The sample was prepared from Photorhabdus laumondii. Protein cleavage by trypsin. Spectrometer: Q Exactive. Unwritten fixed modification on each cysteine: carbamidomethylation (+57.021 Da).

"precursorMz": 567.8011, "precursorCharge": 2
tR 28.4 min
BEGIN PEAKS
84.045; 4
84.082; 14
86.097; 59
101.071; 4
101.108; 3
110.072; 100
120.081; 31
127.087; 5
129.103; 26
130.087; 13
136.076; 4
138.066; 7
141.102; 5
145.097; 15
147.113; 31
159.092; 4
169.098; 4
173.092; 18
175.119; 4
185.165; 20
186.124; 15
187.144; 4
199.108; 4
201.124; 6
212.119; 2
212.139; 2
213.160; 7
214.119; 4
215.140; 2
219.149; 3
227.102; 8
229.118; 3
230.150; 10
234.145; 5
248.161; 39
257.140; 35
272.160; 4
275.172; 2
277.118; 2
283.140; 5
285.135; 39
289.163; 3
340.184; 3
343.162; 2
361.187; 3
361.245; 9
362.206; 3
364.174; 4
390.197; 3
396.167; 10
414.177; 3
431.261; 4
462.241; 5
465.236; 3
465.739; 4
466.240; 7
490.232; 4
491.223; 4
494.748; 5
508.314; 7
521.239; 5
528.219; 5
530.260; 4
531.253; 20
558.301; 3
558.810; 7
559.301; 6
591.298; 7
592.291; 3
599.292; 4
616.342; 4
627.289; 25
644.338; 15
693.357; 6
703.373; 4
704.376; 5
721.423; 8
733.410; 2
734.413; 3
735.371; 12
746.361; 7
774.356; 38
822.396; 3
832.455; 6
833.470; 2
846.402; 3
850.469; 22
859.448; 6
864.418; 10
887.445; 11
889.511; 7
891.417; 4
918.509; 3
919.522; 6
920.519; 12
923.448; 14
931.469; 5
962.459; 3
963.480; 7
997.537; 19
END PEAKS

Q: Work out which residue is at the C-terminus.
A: Lysine (K).

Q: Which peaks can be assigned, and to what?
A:
147.113  y1 +K
248.161  y2 +T
361.245  y3 +I
508.314  y4 +F
721.423  y7 +GGV
850.469  y8 +E
997.537  y9 +F
285.135  b2 +HF
414.177  b3 +E
528.219  b5 +GG
627.289  b6 +V
774.356  b7 +F
887.445  b8 +I
494.748  b9^2 +T
129.103  y1-H2O
130.087  y1-NH3
230.150  y2-H2O
832.455  y8-H2O
396.167  b3-H2O
257.140  a2
599.292  a6
746.361  a7
859.448  a8
187.144  IT-CO internal
214.119  GGV internal
215.140  IT internal
277.118  FE internal
343.162  EGGV internal
361.187  GGVF internal
362.206  FIT internal
84.045  immonium E-H2O
84.082  immonium K-NH3
86.097  immonium L/I
101.108  immonium K
110.072  immonium H
120.081  immonium F
833.470  y8-H2O isotope

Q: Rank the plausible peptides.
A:
1. HFEGGVFITK (0.99)
Probable co-eluting peptide: TAVETLMNEK (2+, m/z 568.29): b2 173.092, b3 272.160, y3 390.197, y4 521.239, y6 735.371, y7 864.418, y8 963.480